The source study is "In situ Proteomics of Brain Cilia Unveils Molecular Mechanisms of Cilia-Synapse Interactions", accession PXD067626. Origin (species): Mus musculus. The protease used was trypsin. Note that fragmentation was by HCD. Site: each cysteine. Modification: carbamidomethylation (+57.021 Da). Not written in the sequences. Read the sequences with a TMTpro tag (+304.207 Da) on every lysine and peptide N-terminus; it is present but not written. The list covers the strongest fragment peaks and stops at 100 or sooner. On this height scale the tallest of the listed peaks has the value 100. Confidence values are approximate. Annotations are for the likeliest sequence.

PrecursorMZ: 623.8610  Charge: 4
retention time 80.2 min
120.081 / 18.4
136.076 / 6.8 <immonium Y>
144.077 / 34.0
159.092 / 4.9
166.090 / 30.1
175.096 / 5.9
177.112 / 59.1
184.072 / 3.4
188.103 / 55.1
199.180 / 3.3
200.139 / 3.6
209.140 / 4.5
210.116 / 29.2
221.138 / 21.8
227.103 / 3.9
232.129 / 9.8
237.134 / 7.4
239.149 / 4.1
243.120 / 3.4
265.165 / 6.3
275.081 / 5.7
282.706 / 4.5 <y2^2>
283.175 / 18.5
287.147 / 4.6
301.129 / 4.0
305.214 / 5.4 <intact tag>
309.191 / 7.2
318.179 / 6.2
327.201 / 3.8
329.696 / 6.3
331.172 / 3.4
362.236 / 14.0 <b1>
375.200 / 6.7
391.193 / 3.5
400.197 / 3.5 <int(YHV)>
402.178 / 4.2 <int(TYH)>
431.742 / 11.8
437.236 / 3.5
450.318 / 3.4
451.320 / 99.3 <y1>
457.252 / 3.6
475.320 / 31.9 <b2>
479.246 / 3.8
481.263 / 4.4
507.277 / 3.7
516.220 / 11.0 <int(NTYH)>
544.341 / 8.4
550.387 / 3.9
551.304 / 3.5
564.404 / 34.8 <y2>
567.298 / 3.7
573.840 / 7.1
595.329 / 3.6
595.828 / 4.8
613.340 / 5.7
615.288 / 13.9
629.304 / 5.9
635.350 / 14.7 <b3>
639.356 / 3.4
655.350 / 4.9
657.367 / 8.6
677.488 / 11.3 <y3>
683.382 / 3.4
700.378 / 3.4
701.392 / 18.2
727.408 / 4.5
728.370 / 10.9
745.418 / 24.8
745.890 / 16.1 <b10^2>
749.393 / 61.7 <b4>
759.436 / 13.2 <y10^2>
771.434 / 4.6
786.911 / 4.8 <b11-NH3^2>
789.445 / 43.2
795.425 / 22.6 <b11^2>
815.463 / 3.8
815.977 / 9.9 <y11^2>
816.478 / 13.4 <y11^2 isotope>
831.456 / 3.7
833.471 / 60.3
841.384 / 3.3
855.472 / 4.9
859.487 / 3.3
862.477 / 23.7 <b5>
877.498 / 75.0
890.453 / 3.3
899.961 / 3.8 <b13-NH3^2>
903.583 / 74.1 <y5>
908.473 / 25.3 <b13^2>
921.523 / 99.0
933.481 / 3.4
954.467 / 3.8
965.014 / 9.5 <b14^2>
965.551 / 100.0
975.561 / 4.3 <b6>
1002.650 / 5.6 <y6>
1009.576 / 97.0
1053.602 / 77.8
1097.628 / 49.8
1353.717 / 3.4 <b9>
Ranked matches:
- GICNLLNTYHVPELIK, probability 0.99
Modifications: only the fixed ones | Molecular formula: C101[13C]14H188N24[15N]4O30S | Error: +1.2 ppm | Cleavages seen: 12 of 15 | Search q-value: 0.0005 | Neutral mass: 2491.415 Da | Residues the ladder does not order: N7-Y9, P12-E13